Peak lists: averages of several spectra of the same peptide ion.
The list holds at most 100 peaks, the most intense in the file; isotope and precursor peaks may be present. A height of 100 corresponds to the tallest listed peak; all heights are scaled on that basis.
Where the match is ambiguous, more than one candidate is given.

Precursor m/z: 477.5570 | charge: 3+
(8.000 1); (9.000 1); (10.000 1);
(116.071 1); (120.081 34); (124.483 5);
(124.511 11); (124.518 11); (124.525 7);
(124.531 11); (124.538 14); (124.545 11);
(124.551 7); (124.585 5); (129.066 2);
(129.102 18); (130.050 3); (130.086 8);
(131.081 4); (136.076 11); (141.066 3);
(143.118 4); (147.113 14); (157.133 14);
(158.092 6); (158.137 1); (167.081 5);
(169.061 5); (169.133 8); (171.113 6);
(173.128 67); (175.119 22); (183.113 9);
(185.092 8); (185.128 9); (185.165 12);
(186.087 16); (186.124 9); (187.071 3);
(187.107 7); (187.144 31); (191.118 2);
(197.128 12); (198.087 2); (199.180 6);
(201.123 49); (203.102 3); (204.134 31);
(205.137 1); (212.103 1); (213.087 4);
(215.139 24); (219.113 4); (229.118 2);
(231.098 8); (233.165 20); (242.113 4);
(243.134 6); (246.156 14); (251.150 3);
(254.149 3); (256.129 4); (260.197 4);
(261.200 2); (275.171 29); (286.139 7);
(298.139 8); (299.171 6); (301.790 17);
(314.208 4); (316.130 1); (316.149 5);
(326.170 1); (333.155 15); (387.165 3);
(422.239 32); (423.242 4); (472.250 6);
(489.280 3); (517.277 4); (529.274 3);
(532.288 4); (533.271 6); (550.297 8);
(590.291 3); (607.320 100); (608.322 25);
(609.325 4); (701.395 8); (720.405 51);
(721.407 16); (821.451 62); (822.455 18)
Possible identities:
#1 DLS(ph)DVTLGQFAGK (very likely)
#2 DLSDVT(ph)LGQFAGK (long shot)
Elemental formula: C59H96N15O24P; Share of listed intensity explained: 62%; Bonds covered: 9 of 12; Order not fixed by the main ion series: D1-L2, S3-V5
Fragment assignments for the leading candidate:
120.081,immonium F
129.066,int AG
129.102,y1-H2O
130.086,y1-NH3
143.118,int LG-CO
147.113,y1
158.092,int GQ-CO
171.113,int LG
186.087,int GQ
186.124,y2-H2O
187.107,y2-NH3
187.144,int TL-CO
191.118,int FA-CO
197.128,int TL-H2O
201.123,a2
204.134,y2
205.137,y2 isotope
215.139,int TL
219.113,int FA
229.118,b2
275.171,y3
298.139,b3-H3PO4
299.171,int LGQ
314.208,int VTL
316.149,int DVT
333.155,int GQF
422.239,y4
423.242,y4 isotope
533.271,y5-NH3
550.297,y5
590.291,y6-NH3
607.320,y6
608.322,y6 isotope
609.325,y6 2nd isotope
720.405,y7
721.407,y7 isotope
821.451,y8
822.455,y8 isotope

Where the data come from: Sample origin: Escherichia coli. Fragmented using HCD.